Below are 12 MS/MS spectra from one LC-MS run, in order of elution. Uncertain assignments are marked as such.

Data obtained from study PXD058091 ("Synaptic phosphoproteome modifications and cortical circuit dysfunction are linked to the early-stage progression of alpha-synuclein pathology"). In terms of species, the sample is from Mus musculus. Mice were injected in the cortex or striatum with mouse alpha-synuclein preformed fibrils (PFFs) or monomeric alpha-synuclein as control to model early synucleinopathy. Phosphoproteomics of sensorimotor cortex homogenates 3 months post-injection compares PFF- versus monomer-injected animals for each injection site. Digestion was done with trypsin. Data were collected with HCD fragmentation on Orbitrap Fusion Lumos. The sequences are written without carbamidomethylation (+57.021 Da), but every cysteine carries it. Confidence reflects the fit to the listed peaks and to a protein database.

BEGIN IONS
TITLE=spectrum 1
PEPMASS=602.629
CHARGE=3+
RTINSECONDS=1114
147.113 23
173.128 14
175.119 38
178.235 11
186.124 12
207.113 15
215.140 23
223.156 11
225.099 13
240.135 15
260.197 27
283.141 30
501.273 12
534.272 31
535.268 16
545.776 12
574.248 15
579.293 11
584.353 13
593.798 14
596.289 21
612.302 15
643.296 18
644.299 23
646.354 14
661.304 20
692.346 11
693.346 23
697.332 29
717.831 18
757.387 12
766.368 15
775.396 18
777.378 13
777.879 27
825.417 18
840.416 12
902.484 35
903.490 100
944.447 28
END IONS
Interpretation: EIKDQNDHKYPFDR via the M+1 peak (confidence 0.90)
Mods: none; Bonds covered: 6 of 13; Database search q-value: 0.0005; Species: Mus musculus
Matched peaks: 175.119 y1 | 215.140 a2 | 534.272 y4 | 545.776 b9-H2O 2+ | 596.289 y9 2+ | 697.332 y5 | 717.831 y11 2+ | 825.417 y6

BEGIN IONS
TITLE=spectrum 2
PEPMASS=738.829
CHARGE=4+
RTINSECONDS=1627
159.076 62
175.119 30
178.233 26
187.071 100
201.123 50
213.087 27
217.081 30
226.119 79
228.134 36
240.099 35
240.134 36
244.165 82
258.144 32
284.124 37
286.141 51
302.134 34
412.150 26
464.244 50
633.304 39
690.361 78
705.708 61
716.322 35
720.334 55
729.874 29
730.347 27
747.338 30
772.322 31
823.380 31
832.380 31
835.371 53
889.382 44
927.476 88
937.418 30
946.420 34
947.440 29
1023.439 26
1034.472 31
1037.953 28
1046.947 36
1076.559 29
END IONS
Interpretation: HERPAVPGT[Phospho]PPPDCTPQAQDSPATCGK via the M+1 peak (confidence 0.90)
Mods: phosphorylation on T9; Bonds covered: 6 of 26; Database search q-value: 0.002; Species: Mus musculus
Matched peaks: 464.244 b9-H3PO4 2+ | 633.304 y6 | 690.361 b6 | 716.322 b13 2+ | 720.334 y7 | 747.338 b14-H3PO4 2+ | 835.371 y8 | 927.476 b9-H3PO4 | 1034.472 y10

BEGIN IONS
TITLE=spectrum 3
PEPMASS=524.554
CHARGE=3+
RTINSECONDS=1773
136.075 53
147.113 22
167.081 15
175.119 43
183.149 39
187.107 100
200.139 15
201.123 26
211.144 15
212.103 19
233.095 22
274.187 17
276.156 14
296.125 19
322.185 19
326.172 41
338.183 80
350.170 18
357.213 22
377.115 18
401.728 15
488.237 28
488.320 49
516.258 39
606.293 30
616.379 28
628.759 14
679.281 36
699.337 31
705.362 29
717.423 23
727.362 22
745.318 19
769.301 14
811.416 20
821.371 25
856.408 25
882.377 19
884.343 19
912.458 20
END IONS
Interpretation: DVTCDVHYEN[Deamidated]YR (confidence 0.98)
Mods: deamidation on N10; Bonds covered: 6 of 11; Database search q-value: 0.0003
Matched peaks: 136.075 imm. Y | 175.119 y1 | 187.107 a2 | 338.183 y2 | 377.115 int(TCD) | 628.759 y9 2+ | 679.281 y10 2+ | 745.318 y5 | 882.377 y6

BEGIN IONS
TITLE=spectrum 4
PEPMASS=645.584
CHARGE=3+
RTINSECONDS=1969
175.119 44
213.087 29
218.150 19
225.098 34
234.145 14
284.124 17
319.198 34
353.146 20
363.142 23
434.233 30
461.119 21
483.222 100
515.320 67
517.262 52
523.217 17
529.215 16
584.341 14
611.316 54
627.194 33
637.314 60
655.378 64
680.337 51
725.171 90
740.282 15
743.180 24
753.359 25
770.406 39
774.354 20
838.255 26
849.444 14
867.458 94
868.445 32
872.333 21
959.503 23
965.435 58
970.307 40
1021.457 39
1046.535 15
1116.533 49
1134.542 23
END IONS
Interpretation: SHS[Phospho]S[Phospho]PSLNPDAS[Phospho]PVTAK (confidence 0.90)
Mods: phosphorylation on S3, phosphorylation on S4 and phosphorylation on S12; Bonds covered: 7 of 16; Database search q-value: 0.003; Species: Mus musculus
Matched peaks: 213.087 int(PD) | 218.150 y2 | 225.098 b2 | 284.124 int(PDA) | 319.198 y3 | 434.233 y9-H3PO4 2+ | 461.119 b4-H3PO4 | 483.222 y9 2+ | 515.320 y5 | 584.341 y6-H3PO4 | 655.378 y7-H3PO4 | 725.171 b6-H2O | 743.180 b6 | 753.359 y7 | 770.406 y8-H3PO4 | 838.255 b7-H2O | 867.458 y9-H3PO4 | 872.333 b8-H3PO4 | 965.435 y9 | 970.307 b8

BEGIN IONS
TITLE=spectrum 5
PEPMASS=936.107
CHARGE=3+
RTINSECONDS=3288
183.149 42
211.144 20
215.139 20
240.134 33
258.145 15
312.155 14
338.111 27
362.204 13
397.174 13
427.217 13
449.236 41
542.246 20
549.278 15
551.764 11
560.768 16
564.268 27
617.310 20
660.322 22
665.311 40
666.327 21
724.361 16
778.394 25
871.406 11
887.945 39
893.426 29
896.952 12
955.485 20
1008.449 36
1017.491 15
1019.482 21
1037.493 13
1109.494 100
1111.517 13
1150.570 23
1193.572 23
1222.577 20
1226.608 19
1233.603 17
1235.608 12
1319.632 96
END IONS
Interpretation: VGTPTDIHSEKELPIT[Phospho]N[Deamidated]DITDSSQK (confidence 0.85)
Mods: phosphorylation on T16 and deamidation on N17; Bonds covered: 9 of 24; Species: Mus musculus
Matched peaks: 240.134 b3-H2O | 258.145 b3 | 362.204 y3 | 427.217 int(PTDI) | 449.236 y4 | 564.268 y5 | 665.311 y6 | 778.394 y7 | 893.426 y8 | 1008.449 y9 | 1019.482 b10-H2O | 1037.493 b10

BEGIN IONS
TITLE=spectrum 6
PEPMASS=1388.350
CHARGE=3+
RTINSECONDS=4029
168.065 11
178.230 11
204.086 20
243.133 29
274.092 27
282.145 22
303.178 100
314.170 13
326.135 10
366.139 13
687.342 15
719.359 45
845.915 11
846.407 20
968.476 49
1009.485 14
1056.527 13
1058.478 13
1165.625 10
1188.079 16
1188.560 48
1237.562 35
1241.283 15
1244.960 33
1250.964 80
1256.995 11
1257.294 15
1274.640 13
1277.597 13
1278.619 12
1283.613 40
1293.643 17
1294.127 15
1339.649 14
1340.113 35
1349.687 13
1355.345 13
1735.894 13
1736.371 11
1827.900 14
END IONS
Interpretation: LEAPPSPSLGSGLGSKPLPPYPTEPSS[Phospho]PERSPPSPATDQR via the M+2 peak (confidence 0.50) / LEAPPSPSLGSGLGSKPLPPYPTEPS[Phospho]SPERSPPSPATDQR via the M+2 peak (confidence 0.05)
Localization is not certain.
Matched peaks, taking the likeliest candidate: 243.133 b2 | 282.145 int(PPS) | 303.178 y2 | 314.170 b3 | 687.342 y6 | 719.359 y13 2+ | 845.915 y16-H3PO4 2+ | 968.476 y9 | 1009.485 y19-H3PO4 2+ | 1058.478 y19 2+ | 1188.079 y22-H3PO4 2+

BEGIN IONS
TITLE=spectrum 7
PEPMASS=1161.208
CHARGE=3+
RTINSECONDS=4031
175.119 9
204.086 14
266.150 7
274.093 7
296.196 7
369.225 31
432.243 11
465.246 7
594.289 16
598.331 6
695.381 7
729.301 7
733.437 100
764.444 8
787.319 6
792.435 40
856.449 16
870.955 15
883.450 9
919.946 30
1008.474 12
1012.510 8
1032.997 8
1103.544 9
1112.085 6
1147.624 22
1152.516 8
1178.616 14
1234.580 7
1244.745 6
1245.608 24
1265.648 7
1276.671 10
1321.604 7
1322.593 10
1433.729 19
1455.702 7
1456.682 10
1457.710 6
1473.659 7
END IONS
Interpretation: KGTT[Phospho]PSDLTPDDS[Phospho]PLQSFPASPTSTPPPAPASR via the M+1 peak (confidence 0.25) / KGTTPSDLT[Phospho]PDDS[Phospho]PLQSFPASPTSTPPPAPASR via the M+1 peak (confidence 0.20) / KGTTPS[Phospho]DLTPDDS[Phospho]PLQSFPASPTSTPPPAPASR via the M+1 peak (confidence 0.10) / KGTT[Phospho]PSDLTPDDSPLQS[Phospho]FPASPTSTPPPAPASR via the M+1 peak (confidence 0.05)
Localization is not certain.
Matched peaks, taking the likeliest candidate: 175.119 y1 | 598.331 y6 | 695.381 y7 | 792.435 y8 | 883.450 b9-H3PO4 | 1178.616 y12 | 1265.648 y13 | 1433.729 y15

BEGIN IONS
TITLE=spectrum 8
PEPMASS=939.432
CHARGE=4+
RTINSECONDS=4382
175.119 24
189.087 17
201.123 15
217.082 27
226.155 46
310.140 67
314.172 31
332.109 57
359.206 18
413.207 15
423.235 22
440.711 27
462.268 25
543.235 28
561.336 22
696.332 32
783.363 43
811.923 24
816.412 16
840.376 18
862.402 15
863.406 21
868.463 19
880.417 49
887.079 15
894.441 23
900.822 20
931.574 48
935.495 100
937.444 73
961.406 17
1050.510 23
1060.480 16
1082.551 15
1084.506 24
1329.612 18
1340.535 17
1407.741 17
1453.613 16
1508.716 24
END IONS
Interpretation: HGGYQPSDEHKTDLNPDNLQGGDDLDPNYVLSSR via the M+1 peak (confidence 0.35) / HGGYQPSDEHKTDLNPDN[Deamidated]LQGGDDLDPNYVLSSR (confidence 0.20)
The 1 Da shift has two readings: isotope or deamidation.
Matched peaks, taking the likeliest candidate: 175.119 y1 | 332.109 int(SDE) | 462.268 y4 | 543.235 b5 | 561.336 y5 | 783.363 b14 2+ | 840.376 b15 2+ | 935.495 y8 | 1050.510 y9

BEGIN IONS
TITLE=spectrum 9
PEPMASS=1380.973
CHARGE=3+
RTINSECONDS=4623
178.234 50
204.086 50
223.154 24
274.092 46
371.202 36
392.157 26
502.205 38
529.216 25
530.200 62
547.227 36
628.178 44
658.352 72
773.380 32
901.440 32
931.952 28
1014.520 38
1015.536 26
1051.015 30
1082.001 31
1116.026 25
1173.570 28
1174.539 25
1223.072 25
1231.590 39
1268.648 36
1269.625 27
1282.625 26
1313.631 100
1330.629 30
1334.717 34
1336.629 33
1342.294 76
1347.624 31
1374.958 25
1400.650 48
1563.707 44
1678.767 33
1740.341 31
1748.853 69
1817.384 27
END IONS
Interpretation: QS[Phospho]PDHPTLGASVLHITENGPTEVDYSPSDIQDSSLSHK via the M+2 peak (confidence 0.70) / QS[Phospho]PDHPTLGASVLHITEN[Deamidated]GPTEVDYSPSDIQDSSLSHK via the M+1 peak (confidence 0.15)
The 1 Da shift has two readings: isotope or deamidation.
Species: Mus musculus
Matched peaks, taking the likeliest candidate: 371.202 y3 | 547.227 b5-H3PO4 | 628.178 b5-NH3 | 658.352 y6 | 773.380 y7 | 901.440 y8 | 1014.520 y9 | 1313.631 y12 | 1347.624 parent-H3PO4 3+ | 1400.650 y13 | 1563.707 y14 | 1678.767 y15

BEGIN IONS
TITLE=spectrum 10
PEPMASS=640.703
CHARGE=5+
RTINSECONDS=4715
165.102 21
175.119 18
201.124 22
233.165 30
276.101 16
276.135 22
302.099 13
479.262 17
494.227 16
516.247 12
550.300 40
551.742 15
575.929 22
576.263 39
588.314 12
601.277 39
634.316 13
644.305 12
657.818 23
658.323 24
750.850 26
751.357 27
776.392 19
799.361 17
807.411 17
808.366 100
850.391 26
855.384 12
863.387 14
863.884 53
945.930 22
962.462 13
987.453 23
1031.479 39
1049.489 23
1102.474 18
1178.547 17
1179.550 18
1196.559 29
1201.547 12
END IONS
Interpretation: DLLHAPEEGSFIFQN[Deamidated]GEIVDHSEESKDR (confidence 0.90)
Mods: deamidation on N15; Bonds covered: 16 of 27; Species: Mus musculus
Matched peaks: 175.119 y1 | 201.124 a2 | 276.135 int(FQ) | 302.099 int(N[Deamidated]GE) | 479.262 b4 | 494.227 y8 2+ | 516.247 b10-H2O 2+ | 550.300 b5 | 551.742 y9 2+ | 601.277 y10 2+ | 634.316 y5 | 657.818 y11 2+ | 658.323 y11 2+ 13C | 750.850 y13 2+ | 751.357 y13 2+ 13C | 776.392 b7 | 799.361 y14-H2O 2+ | 808.366 y14 2+ | 850.391 y7 | 863.387 y15-H2O 2+ | 863.884 y15-NH3 2+ | 945.930 y16 2+ | 962.462 b9 | 987.453 y8 | 1031.479 b10-H2O | 1049.489 b10 | 1102.474 y9 | 1178.547 b11-H2O | 1179.550 b11-H2O 13C | 1196.559 b11 | 1201.547 y10

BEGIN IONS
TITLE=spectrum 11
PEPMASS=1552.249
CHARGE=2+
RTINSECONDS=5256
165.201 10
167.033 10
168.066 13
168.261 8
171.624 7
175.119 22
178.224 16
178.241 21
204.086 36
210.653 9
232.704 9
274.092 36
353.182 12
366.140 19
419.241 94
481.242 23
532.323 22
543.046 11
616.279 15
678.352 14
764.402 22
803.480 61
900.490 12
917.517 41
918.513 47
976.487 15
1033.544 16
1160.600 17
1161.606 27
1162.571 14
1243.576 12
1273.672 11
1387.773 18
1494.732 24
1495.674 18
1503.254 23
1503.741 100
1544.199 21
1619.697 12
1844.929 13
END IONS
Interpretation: PGPTQT[Phospho]LSPNGENNNDIIQDN[Deamidated]GTIIPFR (confidence 0.40) / PGPTQT[Phospho]LSPN[Deamidated]GENNNDIIQDNGTIIPFR (confidence 0.15) / PGPTQTLS[Phospho]PNGENNNDIIQDNGTIIPFR via the M+1 peak (confidence 0.10) / PGPTQT[Phospho]LSPNGEN[Deamidated]NNDIIQDNGTIIPFR (confidence 0.05)
Matched peaks, taking the likeliest candidate: 175.119 y1 | 353.182 b4 | 419.241 y3 | 481.242 b5 | 532.323 y4 | 764.402 b8-H3PO4 | 803.480 y7 | 900.490 y8-H2O | 918.513 y8 | 1033.544 y9 | 1161.606 y10 | 1387.773 y12 | 1503.254 parent-H3PO4 2+ | 1844.929 y16

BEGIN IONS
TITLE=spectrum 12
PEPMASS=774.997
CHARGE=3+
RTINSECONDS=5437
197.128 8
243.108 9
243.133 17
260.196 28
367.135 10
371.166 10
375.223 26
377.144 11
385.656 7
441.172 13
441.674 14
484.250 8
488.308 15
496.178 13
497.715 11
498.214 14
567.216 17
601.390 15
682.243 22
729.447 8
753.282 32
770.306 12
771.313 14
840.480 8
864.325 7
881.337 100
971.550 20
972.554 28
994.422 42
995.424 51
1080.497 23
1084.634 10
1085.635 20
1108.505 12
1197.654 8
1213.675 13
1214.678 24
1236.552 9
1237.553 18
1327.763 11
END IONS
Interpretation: SMSAPS[Phospho]DLEMIGNEDLEFTR via the M+1 peak (confidence 0.15) / S[Phospho]MSAPSDLEMIGNEDLEFTR via the M+1 peak (confidence 0.10)
Localization is not certain.
Matched peaks, taking the likeliest candidate: 377.144 b4 | 1080.497 y9